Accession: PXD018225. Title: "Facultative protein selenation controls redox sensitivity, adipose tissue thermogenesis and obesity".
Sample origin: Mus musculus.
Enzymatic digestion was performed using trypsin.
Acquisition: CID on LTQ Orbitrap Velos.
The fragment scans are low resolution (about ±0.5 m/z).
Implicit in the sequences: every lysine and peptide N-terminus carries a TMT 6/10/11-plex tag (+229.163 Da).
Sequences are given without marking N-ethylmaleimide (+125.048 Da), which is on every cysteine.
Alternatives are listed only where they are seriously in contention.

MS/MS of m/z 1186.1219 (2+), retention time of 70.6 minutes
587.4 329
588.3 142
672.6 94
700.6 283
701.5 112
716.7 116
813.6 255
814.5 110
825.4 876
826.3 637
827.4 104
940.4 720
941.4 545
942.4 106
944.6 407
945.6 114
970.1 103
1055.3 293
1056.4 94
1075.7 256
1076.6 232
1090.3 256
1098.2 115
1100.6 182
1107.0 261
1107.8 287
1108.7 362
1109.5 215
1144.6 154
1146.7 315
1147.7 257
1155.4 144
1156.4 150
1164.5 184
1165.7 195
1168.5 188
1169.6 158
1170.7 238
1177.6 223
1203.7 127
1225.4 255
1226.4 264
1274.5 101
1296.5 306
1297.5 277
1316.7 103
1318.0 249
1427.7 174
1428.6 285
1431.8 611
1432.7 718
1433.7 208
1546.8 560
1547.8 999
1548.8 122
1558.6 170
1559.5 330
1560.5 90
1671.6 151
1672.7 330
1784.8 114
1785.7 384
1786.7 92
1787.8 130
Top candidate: KLLMMAGIDDCYTSAR, 99%
PTMs: only the fixed ones
Molecular formula: C97[13C]8H173N23[15N]2O30S3
Calculated mass: 2370.2151 Da
Precursor error: +5.9 ppm
Matched intensity: 50%
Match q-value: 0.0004
Order taken from the database: C11-R16
What each peak is:
y6 825.4
y7 940.4
y8 1055.3
y9 1168.5
y10 1225.4
y11 1296.5
y12 1427.7
y13 1558.6
y14 1671.6
y15 1784.8
b1 587.4
b2 700.6
b3 813.6
b4 944.6
b5 1075.7
b6 1146.7
b7 1203.7
b8 1316.7
b9 1431.8
b10 1546.8
a2 672.6
b1 isotope 588.3
b2 isotope 701.5
b3 isotope 814.5
y7 isotope 941.4
b4 isotope 945.6
y8 isotope 1056.4
b6 isotope 1147.7
y9 isotope 1169.6
y11 isotope 1297.5